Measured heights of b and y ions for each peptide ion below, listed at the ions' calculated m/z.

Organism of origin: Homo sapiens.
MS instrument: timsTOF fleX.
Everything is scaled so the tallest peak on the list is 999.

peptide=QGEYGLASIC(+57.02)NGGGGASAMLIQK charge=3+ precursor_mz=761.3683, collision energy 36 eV
1089.572 999 <y12> / 1032.551 990 <y11> / 975.529 955 <y10> / 1079.483 749 <b10> /
918.508 705 <y9> / 874.445 589 <y18^2> / 861.486 518 <y8> / 984.487 518 <y20^2> /
919.452 419 <b9> / 806.368 410 <b8> / 1203.615 134 <y13>

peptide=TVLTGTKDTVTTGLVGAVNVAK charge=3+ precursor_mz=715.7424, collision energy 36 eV
916.510 999 <y19^2> / 870.541 971 <y9> / 1117.610 461 <b11> / 1016.562 349 <b10> /
744.419 342 <b15^2> / 973.052 335 <y20^2> / 1028.610 286 <y11> / 917.494 280 <b9> /
964.539 245 <b20^2> / 927.562 238 <y10> / 1218.658 224 <b12> / 1129.658 70 <y12>

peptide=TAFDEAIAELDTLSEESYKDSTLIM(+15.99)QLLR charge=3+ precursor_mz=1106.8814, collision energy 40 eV
1129.565 999 <y19^2> / 792.427 979 <y13^2> / 964.985 879 <y16^2> / 921.469 719 <y15^2> /
819.388 659 <b8> / 1061.515 599 <b10> / 1186.107 559 <y20^2> / 1021.527 539 <y17^2> /
1003.597 220 <y8> / 948.431 200 <b9>

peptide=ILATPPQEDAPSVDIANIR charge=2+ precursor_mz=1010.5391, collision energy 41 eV
984.547 999 <y9> / 1434.711 959 <b14> / 850.467 813 <b8> / 965.494 773 <b9> /
1036.531 653 <b10> / 1055.584 613 <y10> / 1170.611 373 <y11> / 887.495 333 <y8>

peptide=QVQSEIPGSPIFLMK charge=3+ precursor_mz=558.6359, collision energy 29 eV
989.549 999 <y9> / 443.225 699 <b4> / 892.496 562 <y8> / 748.443 500 <y6> /
926.458 487 <b9> / 572.267 150 <b5>

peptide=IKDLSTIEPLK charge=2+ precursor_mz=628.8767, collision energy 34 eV
1015.567 999 <y9> / 900.540 446 <y8> / 900.504 392 <b8> / 1110.641 392 <b10> /
997.556 196 <b9> / 1143.662 196 <y10>

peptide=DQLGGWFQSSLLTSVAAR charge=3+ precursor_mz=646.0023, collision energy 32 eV
1019.458 999 <b9> / 1106.490 890 <b10> / 657.299 796 <b6> / 932.426 765 <b8> /
1004.573 671 <y10> / 917.541 609 <y9> / 830.509 172 <y8>

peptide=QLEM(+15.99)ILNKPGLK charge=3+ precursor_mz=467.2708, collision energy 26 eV
542.297 999 <b9^2> / 1029.613 904 <y9> / 882.577 452 <y8> / 518.228 357 <b4> /
858.439 285 <b7>

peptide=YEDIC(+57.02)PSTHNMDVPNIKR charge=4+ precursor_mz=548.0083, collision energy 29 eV
972.530 999 <y8> / 681.255 823 <b5> / 891.443 744 <y15^2> / 841.489 568 <y7> /
1086.572 529 <y9> / 887.364 196 <b15^2>

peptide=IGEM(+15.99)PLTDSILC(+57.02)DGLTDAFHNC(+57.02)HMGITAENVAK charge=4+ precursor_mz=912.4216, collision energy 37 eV
902.494 999 <y9> / 1073.518 999 <b10> / 1008.457 845 <y18^2> / 1239.043 692 <b22^2> /
873.402 577 <b8>

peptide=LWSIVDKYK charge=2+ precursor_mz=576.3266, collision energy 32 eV
1038.562 999 <y8> / 765.451 981 <y6> / 553.298 803 <y4> / 1005.540 803 <b8> /
852.483 428 <y7> / 714.382 196 <b6>

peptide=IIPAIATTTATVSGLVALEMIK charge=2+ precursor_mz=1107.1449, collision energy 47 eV
1060.607 999 <y10> / 973.575 818 <y9> / 1054.614 726 <b11> / 1240.715 681 <b13> /
1153.683 575 <b12> / 882.529 515 <b9> / 1159.676 484 <y11> / 953.567 182 <b10>

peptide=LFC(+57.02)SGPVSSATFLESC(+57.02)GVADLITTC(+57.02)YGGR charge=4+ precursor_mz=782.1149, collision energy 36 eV
936.435 999 <y17^2> / 761.365 984 <b7> / 1009.969 940 <y18^2> / 1226.583 734 <y11> /
935.429 676 <b9> / 927.435 558 <y8> / 848.397 426 <b8> / 1040.519 396 <y9> /
1006.466 367 <b10> / 1155.546 323 <y10> / 1107.514 206 <b11> / 814.351 162 <y7> /
1325.652 162 <y12>

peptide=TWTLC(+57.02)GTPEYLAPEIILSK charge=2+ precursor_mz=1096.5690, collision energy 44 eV
983.614 999 <y9> / 820.366 742 <b7> / 1209.525 685 <b10> / 870.529 657 <y8> /
1046.461 285 <b9>